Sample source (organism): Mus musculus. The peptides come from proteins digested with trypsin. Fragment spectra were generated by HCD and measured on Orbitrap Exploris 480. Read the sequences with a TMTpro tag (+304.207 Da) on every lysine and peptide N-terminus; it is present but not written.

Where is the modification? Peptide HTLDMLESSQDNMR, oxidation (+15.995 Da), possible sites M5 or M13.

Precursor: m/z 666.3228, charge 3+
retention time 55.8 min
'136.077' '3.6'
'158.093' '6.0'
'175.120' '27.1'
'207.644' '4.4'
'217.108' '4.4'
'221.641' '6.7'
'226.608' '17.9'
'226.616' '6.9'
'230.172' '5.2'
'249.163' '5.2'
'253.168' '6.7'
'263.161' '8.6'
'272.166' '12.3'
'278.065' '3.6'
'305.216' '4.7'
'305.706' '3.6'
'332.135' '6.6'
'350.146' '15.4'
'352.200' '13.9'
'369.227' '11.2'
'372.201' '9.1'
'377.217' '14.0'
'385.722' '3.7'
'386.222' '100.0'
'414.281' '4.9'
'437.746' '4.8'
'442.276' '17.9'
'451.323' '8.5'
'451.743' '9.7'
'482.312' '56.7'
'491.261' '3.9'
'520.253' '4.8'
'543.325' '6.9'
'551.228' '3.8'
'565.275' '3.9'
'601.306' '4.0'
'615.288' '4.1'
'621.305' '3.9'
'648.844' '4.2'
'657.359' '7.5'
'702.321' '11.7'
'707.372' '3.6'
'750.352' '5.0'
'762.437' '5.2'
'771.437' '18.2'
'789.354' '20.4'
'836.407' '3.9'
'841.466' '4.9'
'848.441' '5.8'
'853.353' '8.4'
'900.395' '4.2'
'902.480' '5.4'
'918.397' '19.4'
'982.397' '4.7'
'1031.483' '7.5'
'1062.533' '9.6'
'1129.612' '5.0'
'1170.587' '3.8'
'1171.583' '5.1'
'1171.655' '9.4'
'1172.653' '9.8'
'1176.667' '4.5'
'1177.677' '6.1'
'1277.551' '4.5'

M13, not M5, is consistent with b5²⁺ at 451.743, y7 at 853.353 and b5 at 902.480. It is on M13, making the peptide HTLDMLESSQDNM[Oxidation]R.

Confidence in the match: near certain, 99%
Peaks accounted for:
y1	175.120
y4	551.228
y7	853.353
y8	982.397
b1	442.276
b1²⁺	221.641
b2	543.325
b2²⁺	272.166
b4	771.437
b4²⁺	386.222
b5	902.480
b5²⁺	451.743
y1-NH3	158.093
y3-CH4SO	372.201
y5-CH4SO	615.288
y6-CH4SO	702.321
y7-CH4SO	789.354
y8-CH4SO	918.397
y9-CH4SO	1031.483
y11-CH4SO	1277.551
b2-H2O²⁺	263.161
b4-H2O²⁺	377.217
a1	414.281
cleaved tag	305.216